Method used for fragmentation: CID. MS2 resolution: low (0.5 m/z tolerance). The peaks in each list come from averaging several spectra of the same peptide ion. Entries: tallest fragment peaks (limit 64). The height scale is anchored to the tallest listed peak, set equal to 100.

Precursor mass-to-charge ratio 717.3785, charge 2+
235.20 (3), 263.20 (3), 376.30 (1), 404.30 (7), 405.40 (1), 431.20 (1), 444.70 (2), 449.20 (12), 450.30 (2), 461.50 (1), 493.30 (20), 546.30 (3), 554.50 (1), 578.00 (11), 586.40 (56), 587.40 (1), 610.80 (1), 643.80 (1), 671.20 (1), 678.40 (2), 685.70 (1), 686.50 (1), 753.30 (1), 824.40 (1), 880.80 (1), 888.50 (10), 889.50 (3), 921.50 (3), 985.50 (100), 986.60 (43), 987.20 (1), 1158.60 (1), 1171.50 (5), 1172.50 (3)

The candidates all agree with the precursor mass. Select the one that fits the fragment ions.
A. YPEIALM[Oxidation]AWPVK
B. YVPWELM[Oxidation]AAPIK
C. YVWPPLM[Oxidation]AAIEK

C, namely YVWPPLM[Oxidation]AAIEK. For the b and y ions, the match counts are 2 for A, 6 for B and 12 for C.

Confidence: confident, 99%
Labelled peaks: 235.20 [a2]; 263.20 [b2]; 431.20 [b3-H2O]; 449.20 [b3]; 450.30 [b3+i]; 493.30 [y9²⁺]; 546.30 [b4]; 586.40 [y10²⁺]; 888.50 [y8]; 889.50 [y8+i]; 985.50 [y9]; 986.60 [y9+i]; 1158.60 [b10]; 1171.50 [y10]; 1172.50 [y10+i]